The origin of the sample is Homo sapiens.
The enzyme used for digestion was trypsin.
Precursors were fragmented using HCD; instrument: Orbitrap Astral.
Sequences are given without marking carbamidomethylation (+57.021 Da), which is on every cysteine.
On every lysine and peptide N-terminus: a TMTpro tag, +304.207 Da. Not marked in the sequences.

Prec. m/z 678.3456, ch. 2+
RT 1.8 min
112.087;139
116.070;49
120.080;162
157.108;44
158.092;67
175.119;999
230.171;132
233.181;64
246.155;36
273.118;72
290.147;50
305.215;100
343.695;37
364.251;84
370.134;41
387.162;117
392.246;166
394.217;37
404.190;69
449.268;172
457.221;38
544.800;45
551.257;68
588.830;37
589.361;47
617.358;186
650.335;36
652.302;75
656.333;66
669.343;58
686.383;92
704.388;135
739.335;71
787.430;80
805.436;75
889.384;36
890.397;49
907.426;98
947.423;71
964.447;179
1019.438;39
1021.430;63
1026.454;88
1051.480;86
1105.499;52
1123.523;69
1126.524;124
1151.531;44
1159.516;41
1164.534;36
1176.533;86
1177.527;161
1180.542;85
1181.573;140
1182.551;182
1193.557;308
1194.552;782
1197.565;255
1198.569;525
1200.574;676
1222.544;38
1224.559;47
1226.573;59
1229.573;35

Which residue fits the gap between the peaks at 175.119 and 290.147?
The distance between the peaks is 115.028, which fits the residue mass of aspartate (D), 115.027.

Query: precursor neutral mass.
It is 1354.677 Da, since (m/z − 1.00728) × 2 gives that value.

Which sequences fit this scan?
#1 SGPASTFNDR (confident)

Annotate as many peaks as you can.
imm(R-NH3) 112.087 | imm(F) 120.080 | y1-H2O+ 157.108 | y1-NH3+ 158.092 | y1+ 175.119 | y2-NH3+ 273.118 | y2+ 290.147 | cleaved tag 305.215 | a1+ 364.251 | y3-NH3+ 387.162 | b1+ 392.246 | y3+ 404.190 | b2+ 449.268 | y4+ 551.257 | a4+ 589.361 | b4+ 617.358 | y5+ 652.302 | precursor-H2O++ 669.343 | b5-H2O+ 686.383 | b5+ 704.388 | y6+ 739.335 | b6-H2O+ 787.430 | b6+ 805.436 | y8-NH3+ 890.397 | y8+ 907.426 | y9-NH3+ 947.423 | y9+ 964.447 | b9+ 1181.573

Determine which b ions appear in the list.
b1, b2, b4, b5, b6 and b9.